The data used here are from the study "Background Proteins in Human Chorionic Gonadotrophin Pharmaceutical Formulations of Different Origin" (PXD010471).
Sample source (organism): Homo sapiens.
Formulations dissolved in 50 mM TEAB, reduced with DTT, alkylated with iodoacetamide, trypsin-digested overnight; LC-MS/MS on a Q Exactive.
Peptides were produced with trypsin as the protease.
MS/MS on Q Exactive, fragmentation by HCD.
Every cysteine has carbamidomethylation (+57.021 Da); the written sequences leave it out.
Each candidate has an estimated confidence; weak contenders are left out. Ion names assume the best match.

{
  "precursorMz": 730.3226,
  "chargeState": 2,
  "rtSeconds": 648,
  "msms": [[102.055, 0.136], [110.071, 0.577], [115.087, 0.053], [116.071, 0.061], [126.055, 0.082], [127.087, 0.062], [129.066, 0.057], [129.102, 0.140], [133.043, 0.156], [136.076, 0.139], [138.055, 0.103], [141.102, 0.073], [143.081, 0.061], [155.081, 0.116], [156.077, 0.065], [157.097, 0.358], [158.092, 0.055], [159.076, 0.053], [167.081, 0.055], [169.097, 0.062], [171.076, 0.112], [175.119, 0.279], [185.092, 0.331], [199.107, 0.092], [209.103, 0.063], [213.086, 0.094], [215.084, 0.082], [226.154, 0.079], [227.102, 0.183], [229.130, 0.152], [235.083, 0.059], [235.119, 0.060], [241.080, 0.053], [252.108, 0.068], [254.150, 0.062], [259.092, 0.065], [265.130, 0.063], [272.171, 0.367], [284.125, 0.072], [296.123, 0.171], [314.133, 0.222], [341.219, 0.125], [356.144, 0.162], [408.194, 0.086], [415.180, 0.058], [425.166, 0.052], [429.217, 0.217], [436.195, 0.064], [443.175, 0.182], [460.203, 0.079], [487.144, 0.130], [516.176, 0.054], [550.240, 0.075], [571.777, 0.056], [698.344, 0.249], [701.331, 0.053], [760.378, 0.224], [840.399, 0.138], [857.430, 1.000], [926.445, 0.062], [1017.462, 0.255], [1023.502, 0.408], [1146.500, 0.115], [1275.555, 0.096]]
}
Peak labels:
175.119  y(1) +R
550.240  y(4) +CSQ
760.378  y(6) +PL
857.430  y(7) +P
429.217  y(7)^2
1017.462  y(8) +C
1146.500  y(9) +E
1275.555  y(10) +E
185.092  b(2) +SP
314.133  b(3) +E
443.175  b(4) +E
158.092  y(1)-NH3
840.399  y(7)-NH3
167.081  b(2)-H2O
296.123  b(3)-H2O
425.166  b(4)-H2O
157.097  a(2)
415.180  a(4)
199.107  internal PE-CO
227.102  internal PE
241.080  internal EE-H2O
259.092  internal EE
356.144  internal PEE
516.176  internal PEEC
102.055  E immonium
133.043  C(cam) immonium
Best hit: SPEECPPLCSQR (confident, 99%)
Modifications: only the fixed ones
Formula: C58H94N18O22S2
Mass error: +5.1 ppm
Backbone bonds with an ion: 7 of 11
From protein: Multiple epidermal growth factor-like domains protein 8 (MEGF8, Q7Z7M0)
Protein's organism: Homo sapiens
Residues whose order the peaks leave open: S1-P2, P7-L8, C9-Q11